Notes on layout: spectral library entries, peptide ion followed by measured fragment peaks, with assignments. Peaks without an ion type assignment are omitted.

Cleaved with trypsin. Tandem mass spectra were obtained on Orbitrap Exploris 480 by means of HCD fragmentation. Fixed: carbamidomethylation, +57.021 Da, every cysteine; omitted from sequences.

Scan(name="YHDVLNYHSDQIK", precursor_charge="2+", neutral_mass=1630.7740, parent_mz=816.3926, msms=[(129.102, 999, "y1-18"), (301.129, 592, "b2"), (416.156, 374, "b3"), (1331.655, 368, "y11"), (734.862, 268, "y12(2+)"), (1117.563, 256, "y9"), (1004.480, 168, "y8"), (110.071, 161, "imm. H"), (727.370, 146, "y6"), (686.799, 135, "b11(2+)"), (1216.623, 127, "y10"), (515.224, 127, "b4"), (273.134, 115, "a2"), (147.113, 109, "y1"), (590.314, 104, "y5"), (242.186, 100, "y2-18"), (890.437, 95, "y7"), (905.413, 76, "b7"), (398.145, 65, "b3-18"), (742.350, 63, "b6")])
Match probability: 99%

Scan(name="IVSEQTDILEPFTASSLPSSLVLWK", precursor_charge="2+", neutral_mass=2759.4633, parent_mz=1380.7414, msms=[(1632.898, 999, "y15"), (929.545, 569, "y8"), (773.369, 360, "b7"), (1761.936, 240, "y16"), (886.457, 220, "b8"), (1875.032, 151, "y17"), (1216.694, 119, "y11"), (333.192, 110, "y2"), (1287.724, 108, "y12"), (999.537, 105, "b9"), (545.345, 96, "y4"), (1128.582, 94, "b10"), (868.442, 91, "b8-18"), (345.142, 85, "internal SEQ"), (1388.775, 85, "y13"), (1042.629, 83, "y9"), (755.358, 82, "b7-18"), (1743.937, 81, "y16-18"), (557.294, 73, "b5"), (1110.568, 71, "b10-18"), (213.160, 66, "b2"), (446.277, 57, "y3"), (981.520, 55, "b9-18"), (658.348, 50, "b6"), (1129.666, 50, "y10"), (217.081, 49, "internal SE"), (429.233, 48, "b4"), (458.223, 44, "internal QTDI"), (258.108, 41, "internal EQ"), (858.455, 41, "a8"), (444.209, 39, "internal VSEQ"), (446.189, 37, "internal SEQT")])
Match probability: 99%

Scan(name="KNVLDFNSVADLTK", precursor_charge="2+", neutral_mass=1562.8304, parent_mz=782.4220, msms=[(129.102, 999, "y1-18"), (187.144, 485, "internal LT-28"), (1222.629, 460, "y11"), (1109.547, 424, "y10"), (248.160, 323, "y2"), (226.118, 316, "b2-17"), (147.112, 292, "y1"), (547.307, 256, "y5"), (342.212, 254, "b3"), (1203.598, 253, "b11"), (1435.750, 240, "y13"), (994.524, 232, "y9"), (120.080, 222, "imm. F"), (361.245, 211, "y3"), (1321.697, 200, "y12"), (847.453, 170, "y8"), (773.911, 161, "p-17(2+)"), (570.324, 130, "b5"), (455.296, 126, "b4"), (214.119, 123, "internal NV"), (476.271, 123, "y4"), (325.187, 114, "b3-17"), (186.124, 114, "internal NV-28"), (324.202, 107, "b3-18"), (215.139, 104, "internal LT"), (130.086, 91, "y1-17"), (1316.678, 89, "b12"), (243.145, 87, "b2"), (185.165, 86, "internal VL-28"), (918.467, 86, "b8"), (733.408, 82, "y7"), (427.302, 81, "a4"), (230.149, 80, "y2-18"), (1017.539, 72, "b9"), (1418.716, 67, "y13-17"), (213.159, 67, "internal VL"), (1091.525, 61, "y10-18")])
Match probability: 99%

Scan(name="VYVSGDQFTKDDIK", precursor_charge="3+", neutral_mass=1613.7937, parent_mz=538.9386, msms=[(136.075, 999, "imm. Y"), (235.144, 873, "a2"), (260.197, 384, "y2"), (263.139, 340, "b2"), (627.303, 303, "y11(2+)"), (147.112, 290, "y1"), (129.102, 228, "y1-18"), (676.837, 151, "y12(2+)"), (1253.600, 146, "y11"), (866.461, 136, "y7"), (719.392, 133, "y6"), (130.086, 129, "y1-17"), (1166.567, 76, "y10"), (584.288, 65, "y10(2+) isotope"), (159.113, 65, "internal VS-28"), (583.788, 65, "y10(2+)"), (187.107, 62, "internal VS"), (618.349, 59, "y5"), (359.155, 53, "internal KDD"), (388.146, 48, "internal SGDQ"), (120.081, 48, "imm. F"), (977.499, 47, "y8-17"), (489.251, 46, "y8-17(2+)"), (260.088, 45, "internal SGD"), (375.224, 45, "y3"), (242.186, 39, "y2-18"), (460.203, 37, "internal TKDD"), (244.093, 34, "internal DQ"), (758.372, 33, "y13(2+)"), (994.522, 32, "y8"), (145.061, 30, "internal SG"), (1109.542, 26, "y9"), (497.762, 24, "y8(2+)"), (555.275, 24, "y9(2+)"), (488.757, 22, "y8-18(2+)"), (618.794, 22, "y11-17(2+)"), (472.238, 22, "y4-18"), (667.832, 21, "y12-18(2+)"), (173.056, 19, "internal GD"), (301.114, 17, "internal GDQ"), (350.170, 16, "internal YVS")])
Match probability: 99%